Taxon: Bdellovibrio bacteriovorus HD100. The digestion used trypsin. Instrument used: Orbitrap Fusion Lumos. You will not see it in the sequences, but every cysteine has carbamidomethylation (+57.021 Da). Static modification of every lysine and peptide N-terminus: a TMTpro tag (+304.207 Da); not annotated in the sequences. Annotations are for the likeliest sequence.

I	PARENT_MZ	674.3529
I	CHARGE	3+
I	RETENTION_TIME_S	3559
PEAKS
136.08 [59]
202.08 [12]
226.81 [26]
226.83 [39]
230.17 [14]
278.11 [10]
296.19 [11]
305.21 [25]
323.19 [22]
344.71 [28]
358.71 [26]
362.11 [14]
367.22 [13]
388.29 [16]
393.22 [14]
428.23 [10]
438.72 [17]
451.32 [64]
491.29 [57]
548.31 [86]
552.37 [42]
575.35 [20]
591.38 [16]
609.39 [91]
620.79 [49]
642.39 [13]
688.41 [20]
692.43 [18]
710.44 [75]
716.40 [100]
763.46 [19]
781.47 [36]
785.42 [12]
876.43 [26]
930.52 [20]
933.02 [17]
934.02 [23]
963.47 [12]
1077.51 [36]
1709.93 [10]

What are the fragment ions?
* 451.32 = y1+ +K
* 552.37 = y2+ +T
* 609.39 = y3+ +G
* 710.44 = y4+ +T
* 781.47 = y5+ +A
* 491.29 = b1+ +W
* 548.31 = b2+ +G
* 716.40 = b4+ +PA
* 876.43 = b5+ +C
* 963.47 = b6+ +S
* 1077.51 = b7+ +N
* 591.38 = y3-H2O+
* 296.19 = y3-H2O++
* 692.43 = y4-H2O+
* 763.46 = y5-H2O+
* 688.41 = a4+
* 202.08 = int(SN)
* 278.11 = int(NY)
* 362.11 = int(CSN)
* 136.08 = Y immonium
* 305.21 = cleaved tag

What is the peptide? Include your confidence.
WGPACSNYATGTK
Match probability: 0.99

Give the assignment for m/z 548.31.
At m/z 548.31 the ion is b2+, which denotes the first 2 residues (WG), charge 1+.